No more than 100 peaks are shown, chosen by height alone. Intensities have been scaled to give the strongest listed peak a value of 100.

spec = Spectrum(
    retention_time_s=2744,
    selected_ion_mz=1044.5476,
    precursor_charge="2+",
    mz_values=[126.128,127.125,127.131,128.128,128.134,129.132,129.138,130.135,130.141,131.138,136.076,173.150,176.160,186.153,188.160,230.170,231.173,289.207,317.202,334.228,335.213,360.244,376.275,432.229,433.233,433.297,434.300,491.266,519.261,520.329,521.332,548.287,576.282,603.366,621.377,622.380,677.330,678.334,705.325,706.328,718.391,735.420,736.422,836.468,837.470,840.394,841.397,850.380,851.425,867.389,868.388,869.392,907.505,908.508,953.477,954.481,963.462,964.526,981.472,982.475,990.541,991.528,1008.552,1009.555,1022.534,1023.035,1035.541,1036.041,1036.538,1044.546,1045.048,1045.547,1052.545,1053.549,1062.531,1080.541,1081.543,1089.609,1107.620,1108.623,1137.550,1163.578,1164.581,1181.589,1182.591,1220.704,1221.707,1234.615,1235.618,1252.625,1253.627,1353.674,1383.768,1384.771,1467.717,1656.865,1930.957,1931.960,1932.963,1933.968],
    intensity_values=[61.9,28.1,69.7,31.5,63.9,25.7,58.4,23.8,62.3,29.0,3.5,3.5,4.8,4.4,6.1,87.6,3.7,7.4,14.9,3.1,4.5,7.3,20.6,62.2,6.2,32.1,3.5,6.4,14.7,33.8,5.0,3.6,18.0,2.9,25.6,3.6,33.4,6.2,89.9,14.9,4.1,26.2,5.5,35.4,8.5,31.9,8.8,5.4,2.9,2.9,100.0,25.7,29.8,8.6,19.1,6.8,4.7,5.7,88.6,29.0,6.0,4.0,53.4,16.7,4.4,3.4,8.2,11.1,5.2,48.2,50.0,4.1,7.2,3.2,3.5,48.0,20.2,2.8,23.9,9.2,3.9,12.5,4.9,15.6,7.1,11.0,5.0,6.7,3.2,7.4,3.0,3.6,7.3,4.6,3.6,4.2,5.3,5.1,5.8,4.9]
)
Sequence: (tmt)-SDSGEYLVTATNTSGK(tmt) (prob. 0.99)
Elemental formula: C83[13C]8H148N20[15N]2O33 | Calculated mass: 2087.0788 Da | Precursor error: +0.9 ppm | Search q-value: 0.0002 | Protein match: Bent, isoform F (bt, D1YSG0) | Location: 4751-4766 | Neutral mass: 2087.081 Da | Order taken from the database: none
Peak assignments:
| m/z | ion |
|---|---|
| 126.128 | reporter |
| 127.125 | reporter |
| 127.131 | reporter |
| 128.128 | reporter |
| 128.134 | reporter |
| 129.132 | reporter |
| 129.138 | reporter |
| 130.135 | reporter |
| 130.141 | reporter |
| 131.138 | reporter |
| 136.076 | Imm-Y |
| 230.170 | cleaved tag |
| 231.173 | cleaved tag+i |
| 289.207 | a1 |
| 317.202 | b1 |
| 376.275 | y1 |
| 432.229 | b2 |
| 433.233 | b2+i |
| 433.297 | y2 |
| 434.300 | y2+i |
| 491.266 | a3 |
| 519.261 | b3 |
| 520.329 | y3 |
| 521.332 | y3+i |
| 548.287 | a4 |
| 576.282 | b4 |
| 603.366 | y4-18 |
| 621.377 | y4 |
| 622.380 | y4+i |
| 677.330 | a5 |
| 678.334 | a5+i |
| 705.325 | b5 |
| 706.328 | b5+i |
| 718.391 | y5-17 |
| 735.420 | y5 |
| 736.422 | y5+i |
| 836.468 | y6 |
| 837.470 | y6+i |
| 840.394 | a6 |
| 841.397 | a6+i |
| 850.380 | b6-18 |
| 868.388 | b6 |
| 869.392 | b6+i |
| 907.505 | y7 |
| 908.508 | y7+i |
| 953.477 | a7 |
| 954.481 | a7+i |
| 963.462 | b7-18 |
| 981.472 | b7 |
| 982.475 | b7+i |
| 990.541 | y8-18 |
| 991.528 | y8-17 |
| 1008.552 | y8 |
| 1009.555 | y8+i |
| 1035.541 | precursor-18^2 |
| 1036.041 | precursor-18^2+i |
| 1036.538 | precursor-18^2+2i |
| 1044.546 | precursor^2 |
| 1045.048 | precursor^2+i |
| 1045.547 | precursor^2+2i |
| 1052.545 | a8 |
| 1053.549 | a8+i |
| 1062.531 | b8-18 |
| 1080.541 | b8 |
| 1081.543 | b8+i |
| 1089.609 | y9-18 |
| 1107.620 | y9 |
| 1108.623 | y9+i |
| 1163.578 | b9-18 |
| 1164.581 | b9-18+i |
| 1181.589 | b9 |
| 1182.591 | b9+i |
| 1220.704 | y10 |
| 1221.707 | y10+i |
| 1234.615 | b10-18 |
| 1235.618 | b10-18+i |
| 1252.625 | b10 |
| 1253.627 | b10+i |
| 1353.674 | b11 |
| 1383.768 | y11 |
| 1384.771 | y11+i |
| 1467.717 | b12 |
| 1656.865 | y14 |

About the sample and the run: The sample material stems from Drosophila melanogaster. Cleavage enzyme: trypsin. Acquired on Orbitrap Fusion with HCD.